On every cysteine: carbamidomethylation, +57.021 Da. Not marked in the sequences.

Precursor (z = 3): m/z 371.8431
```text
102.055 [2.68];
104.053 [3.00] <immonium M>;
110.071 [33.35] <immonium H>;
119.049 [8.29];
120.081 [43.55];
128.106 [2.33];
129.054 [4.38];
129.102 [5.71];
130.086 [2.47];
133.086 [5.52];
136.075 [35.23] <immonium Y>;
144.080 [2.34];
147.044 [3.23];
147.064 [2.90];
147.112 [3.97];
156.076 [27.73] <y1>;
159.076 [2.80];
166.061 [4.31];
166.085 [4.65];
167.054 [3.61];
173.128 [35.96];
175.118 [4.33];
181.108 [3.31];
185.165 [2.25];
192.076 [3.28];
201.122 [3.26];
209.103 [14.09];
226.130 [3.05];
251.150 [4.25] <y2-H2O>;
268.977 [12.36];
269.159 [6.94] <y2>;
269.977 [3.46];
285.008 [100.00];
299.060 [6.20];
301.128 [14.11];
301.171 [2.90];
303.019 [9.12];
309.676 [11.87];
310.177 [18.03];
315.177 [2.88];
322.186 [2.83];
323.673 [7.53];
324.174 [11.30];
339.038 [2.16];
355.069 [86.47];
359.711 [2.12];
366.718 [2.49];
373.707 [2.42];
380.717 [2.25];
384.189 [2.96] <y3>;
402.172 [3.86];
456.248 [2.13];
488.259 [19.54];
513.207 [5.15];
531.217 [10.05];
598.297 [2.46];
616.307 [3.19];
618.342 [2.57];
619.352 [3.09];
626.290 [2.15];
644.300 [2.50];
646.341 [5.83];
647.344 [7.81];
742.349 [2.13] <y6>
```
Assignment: YAHLNMDLH, probability 45%
Observed mass: 1112.507 Da

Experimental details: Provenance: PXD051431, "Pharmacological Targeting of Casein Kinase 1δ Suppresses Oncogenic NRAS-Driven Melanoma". The sample comes from Homo sapiens. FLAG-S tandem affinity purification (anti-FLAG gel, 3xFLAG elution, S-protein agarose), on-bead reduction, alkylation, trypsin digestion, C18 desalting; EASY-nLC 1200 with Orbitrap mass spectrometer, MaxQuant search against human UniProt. Conditions of this sample: material: cells; treatment: bait: FLAG-S-USP46; extract: tandem affinity purification (anti-FLAG then S-protein). The proteins had been digested by trypsin. Spectra were acquired by HCD fragmentation; the instrument was Q Exactive.